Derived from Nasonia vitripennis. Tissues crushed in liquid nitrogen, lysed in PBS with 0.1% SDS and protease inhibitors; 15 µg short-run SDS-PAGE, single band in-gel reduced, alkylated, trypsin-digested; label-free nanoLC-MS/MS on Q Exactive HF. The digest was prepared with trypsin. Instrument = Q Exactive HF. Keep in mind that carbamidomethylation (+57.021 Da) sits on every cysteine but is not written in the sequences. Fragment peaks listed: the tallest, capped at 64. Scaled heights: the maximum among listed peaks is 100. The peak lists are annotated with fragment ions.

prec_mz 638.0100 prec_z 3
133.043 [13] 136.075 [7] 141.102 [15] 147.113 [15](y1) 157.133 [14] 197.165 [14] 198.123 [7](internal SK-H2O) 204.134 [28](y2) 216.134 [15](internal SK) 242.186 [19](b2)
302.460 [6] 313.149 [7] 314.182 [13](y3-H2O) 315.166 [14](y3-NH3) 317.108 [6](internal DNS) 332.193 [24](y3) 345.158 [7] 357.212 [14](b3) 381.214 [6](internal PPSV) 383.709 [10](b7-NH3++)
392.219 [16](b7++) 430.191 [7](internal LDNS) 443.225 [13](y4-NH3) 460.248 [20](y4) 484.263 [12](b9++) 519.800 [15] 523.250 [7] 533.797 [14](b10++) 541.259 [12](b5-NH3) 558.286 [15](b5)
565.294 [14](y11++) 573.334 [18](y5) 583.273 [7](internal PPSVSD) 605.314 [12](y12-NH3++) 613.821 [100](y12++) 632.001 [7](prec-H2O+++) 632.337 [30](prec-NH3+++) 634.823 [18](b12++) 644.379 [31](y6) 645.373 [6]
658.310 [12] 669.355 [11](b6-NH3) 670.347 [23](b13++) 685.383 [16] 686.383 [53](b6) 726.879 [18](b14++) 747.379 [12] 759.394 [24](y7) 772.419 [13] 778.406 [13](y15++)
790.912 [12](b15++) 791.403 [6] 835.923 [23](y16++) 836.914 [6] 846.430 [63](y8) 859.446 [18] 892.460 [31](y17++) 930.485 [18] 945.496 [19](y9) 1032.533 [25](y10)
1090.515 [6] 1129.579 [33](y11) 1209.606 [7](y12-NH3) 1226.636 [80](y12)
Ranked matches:
- KLDNSKPPSVSDALQQGK (99%)
Modified residues: none; Calculated mass: 1911.0062 Da; Precursor error: +1.1 ppm; Explained intensity: 81%; Backbone bonds with an ion: 16 of 17; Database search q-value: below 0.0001; From protein: Fructose-1,6-bisphosphatase isozyme 2 (100114529, A0A7M7IPB6); Residues: 144-161; Organism: Nasonia vitripennis; Precursor neutral mass: 1911.008 Da; Order taken from the database: N4-S5
Further peaks fit a co-eluting peptide: ALCASSPELAQK/2 at m/z 637.82, with b3 345.158, y6 685.383, y7 772.419, y8 859.446, y9 930.485, y10 1090.515